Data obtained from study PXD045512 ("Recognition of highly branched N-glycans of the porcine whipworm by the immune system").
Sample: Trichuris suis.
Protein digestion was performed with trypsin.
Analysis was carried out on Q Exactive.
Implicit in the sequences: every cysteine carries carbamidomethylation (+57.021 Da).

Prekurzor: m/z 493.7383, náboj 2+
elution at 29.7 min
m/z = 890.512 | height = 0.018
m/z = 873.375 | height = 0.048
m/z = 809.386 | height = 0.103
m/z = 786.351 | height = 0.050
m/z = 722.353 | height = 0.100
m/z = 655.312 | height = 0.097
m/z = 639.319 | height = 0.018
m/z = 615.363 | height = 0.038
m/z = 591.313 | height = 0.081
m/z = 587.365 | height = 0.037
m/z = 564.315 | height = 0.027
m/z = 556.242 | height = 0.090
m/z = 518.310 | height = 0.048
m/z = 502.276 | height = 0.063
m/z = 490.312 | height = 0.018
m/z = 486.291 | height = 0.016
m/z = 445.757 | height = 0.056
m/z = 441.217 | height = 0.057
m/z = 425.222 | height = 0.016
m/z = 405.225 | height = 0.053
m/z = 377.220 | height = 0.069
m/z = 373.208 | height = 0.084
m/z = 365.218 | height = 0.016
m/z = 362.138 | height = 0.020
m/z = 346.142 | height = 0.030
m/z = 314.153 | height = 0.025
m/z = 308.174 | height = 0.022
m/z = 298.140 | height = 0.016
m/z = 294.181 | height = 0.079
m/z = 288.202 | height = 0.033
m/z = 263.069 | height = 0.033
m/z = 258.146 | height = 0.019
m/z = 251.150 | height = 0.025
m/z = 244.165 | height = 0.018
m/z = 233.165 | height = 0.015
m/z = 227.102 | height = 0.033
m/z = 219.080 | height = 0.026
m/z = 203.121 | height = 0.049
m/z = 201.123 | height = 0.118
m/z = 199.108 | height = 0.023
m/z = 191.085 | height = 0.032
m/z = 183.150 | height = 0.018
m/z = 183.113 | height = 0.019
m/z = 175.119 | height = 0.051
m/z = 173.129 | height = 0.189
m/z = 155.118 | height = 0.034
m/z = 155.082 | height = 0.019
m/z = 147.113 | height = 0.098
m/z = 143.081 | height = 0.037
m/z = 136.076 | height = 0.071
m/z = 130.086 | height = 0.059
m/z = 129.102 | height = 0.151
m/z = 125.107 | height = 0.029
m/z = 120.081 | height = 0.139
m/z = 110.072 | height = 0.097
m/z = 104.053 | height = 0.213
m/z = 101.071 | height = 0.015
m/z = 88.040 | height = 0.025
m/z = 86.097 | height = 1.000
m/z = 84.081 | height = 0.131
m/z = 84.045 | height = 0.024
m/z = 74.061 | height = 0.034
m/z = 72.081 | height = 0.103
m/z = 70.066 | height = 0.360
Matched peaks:
147.113	y1 +K
294.181	y2 +F
441.217	y3 +M[Oxidation]
556.242	y4 +D
655.312	y5 +V
786.351	y6 +M
201.123	b2 +LS
129.102	y1-H2O
130.086	y1-NH3
377.220	y3-CH4SO
591.313	y5-CH4SO
722.353	y6-CH4SO
809.386	y7-CH4SO
183.113	b2-H2O
314.153	b3-H2O
173.129	a2
191.085	internal-SM-CO
219.080	internal-SM
263.069	internal-DM[Oxidation]
346.142	internal-MVD
362.138	internal-VDM[Oxidation]
72.081	Imm-V
84.081	Imm-K-NH3
86.097	Imm-L/I
88.040	Imm-D
104.053	Imm-M
120.081	Imm-F
Suggested sequence: LSMVDM[Oxidation]FK
Estimated probability: 99%
Modifications: oxidation on M6
Molecular formula: C43H71N9O13S2
Monoisotopic mass: 985.4613 Da
Mass error: +0.8 ppm
Matched intensity: 66%
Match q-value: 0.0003
Taxon: Trichuris suis
Neutral mass: 985.462 Da
Order not shown by the fragments: L1-S2